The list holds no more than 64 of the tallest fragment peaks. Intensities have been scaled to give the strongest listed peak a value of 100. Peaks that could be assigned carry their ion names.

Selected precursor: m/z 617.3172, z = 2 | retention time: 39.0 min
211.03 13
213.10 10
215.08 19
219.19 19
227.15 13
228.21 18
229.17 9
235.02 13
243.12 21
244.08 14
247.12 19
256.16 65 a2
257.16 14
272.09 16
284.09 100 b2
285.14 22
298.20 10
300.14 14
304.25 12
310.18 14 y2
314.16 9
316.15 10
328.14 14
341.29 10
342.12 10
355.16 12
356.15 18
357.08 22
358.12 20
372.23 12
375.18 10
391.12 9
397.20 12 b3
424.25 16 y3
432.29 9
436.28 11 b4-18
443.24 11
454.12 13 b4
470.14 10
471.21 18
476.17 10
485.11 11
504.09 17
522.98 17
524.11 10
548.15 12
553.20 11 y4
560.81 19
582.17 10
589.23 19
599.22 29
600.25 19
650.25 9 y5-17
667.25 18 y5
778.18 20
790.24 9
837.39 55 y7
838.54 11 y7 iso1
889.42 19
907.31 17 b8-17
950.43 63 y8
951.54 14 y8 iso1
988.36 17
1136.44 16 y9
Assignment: PWIGINENYK
Reliability: confident
Molecular formula: C58H84N14O16
Precursor mass error: +0.7 ppm
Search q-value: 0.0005
Protein match: Probable oligo-1,6-glucosidase 3 (yugT, O05242)
Protein positions: 433-442
Protein's organism: Bacillus subtilis
Stretches of unproven order: Y9-K10

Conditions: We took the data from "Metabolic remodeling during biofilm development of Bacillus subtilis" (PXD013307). Sample: Bacillus subtilis subsp. subtilis NCIB 3610 = ATCC 6051 = DSM 10. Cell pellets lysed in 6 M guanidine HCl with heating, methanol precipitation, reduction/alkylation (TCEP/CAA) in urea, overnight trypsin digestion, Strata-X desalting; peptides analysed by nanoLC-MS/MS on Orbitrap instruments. Recorded for this sample: strain: NCIB 3610; material: pellicle biofilm cells; time: 32 h. Enzyme: trypsin. Fragmentation was carried out by HCD. The fragment scans are low resolution (about ±0.5 m/z).